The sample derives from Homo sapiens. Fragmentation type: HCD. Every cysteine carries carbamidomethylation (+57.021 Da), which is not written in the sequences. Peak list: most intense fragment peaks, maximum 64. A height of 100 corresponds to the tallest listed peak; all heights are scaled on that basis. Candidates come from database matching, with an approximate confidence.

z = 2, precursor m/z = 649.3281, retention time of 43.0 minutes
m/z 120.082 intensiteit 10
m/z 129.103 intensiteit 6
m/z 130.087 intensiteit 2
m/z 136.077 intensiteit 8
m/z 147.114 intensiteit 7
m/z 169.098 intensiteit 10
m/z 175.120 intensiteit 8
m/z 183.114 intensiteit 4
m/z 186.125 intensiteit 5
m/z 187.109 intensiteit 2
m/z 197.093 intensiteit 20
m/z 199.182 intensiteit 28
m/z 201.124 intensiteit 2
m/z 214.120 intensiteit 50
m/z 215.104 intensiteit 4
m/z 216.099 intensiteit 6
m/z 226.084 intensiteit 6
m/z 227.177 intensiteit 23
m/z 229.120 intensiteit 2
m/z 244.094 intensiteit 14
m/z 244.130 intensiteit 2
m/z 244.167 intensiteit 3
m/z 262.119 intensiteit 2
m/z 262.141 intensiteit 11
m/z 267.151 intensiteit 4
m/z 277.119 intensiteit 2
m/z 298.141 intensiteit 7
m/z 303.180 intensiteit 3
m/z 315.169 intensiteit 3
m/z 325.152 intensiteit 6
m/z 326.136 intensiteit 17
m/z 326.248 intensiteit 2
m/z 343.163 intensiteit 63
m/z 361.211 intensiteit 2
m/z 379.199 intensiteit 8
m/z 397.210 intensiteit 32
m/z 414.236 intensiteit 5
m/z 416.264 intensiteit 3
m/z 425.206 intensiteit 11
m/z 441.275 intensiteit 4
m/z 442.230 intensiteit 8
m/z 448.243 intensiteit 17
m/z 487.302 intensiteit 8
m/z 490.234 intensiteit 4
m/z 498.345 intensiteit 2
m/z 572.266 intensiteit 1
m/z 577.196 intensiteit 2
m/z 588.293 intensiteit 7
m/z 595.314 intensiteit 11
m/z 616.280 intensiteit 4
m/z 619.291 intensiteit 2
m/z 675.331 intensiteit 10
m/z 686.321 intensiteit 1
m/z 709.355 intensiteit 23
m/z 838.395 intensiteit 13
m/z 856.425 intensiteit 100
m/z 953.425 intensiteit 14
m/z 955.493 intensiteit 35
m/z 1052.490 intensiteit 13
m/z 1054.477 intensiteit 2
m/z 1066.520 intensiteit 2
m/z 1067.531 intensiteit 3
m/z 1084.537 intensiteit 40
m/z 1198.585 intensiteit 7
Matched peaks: imm F 120.082, y1-H2O 129.103, y1-NH3 130.087, y1 147.114, internal SV-H2O 169.098, a2 186.125, internal SV 187.109, b2-NH3 197.093, internal EV-CO 201.124, b2 214.120, internal VD 215.104, internal NE-CO 216.099, internal NE-H2O 226.084, internal EV 229.120, internal NE 244.094, y2-H2O 244.130, internal FN 262.119, y2 262.141, a3 315.169, b3-H2O 325.152, b3-NH3 326.136, b3 343.163, y3 361.211, a4 414.236, b4-NH3 425.206, b4 442.230, y4 448.243, internal NEVF 490.234, y5 595.314, b6-NH3 686.321, y6 709.355, y7 856.425, y8 955.493, y9-H2O 1066.520, y9 1084.537, y10 1198.585
Rank 1: VNEVFNFSVDK
Confidence: confident, 99%
Modified residues: none
Elemental formula: C59H88N14O19
Monoisotopic mass: 1296.6350 Da
Explained intensity: 70%
Bond coverage: 10 of 10
From protein: Protein Aster-B (GRAMD1B, Q3KR37)
Species: Homo sapiens
Order not shown by the fragments: none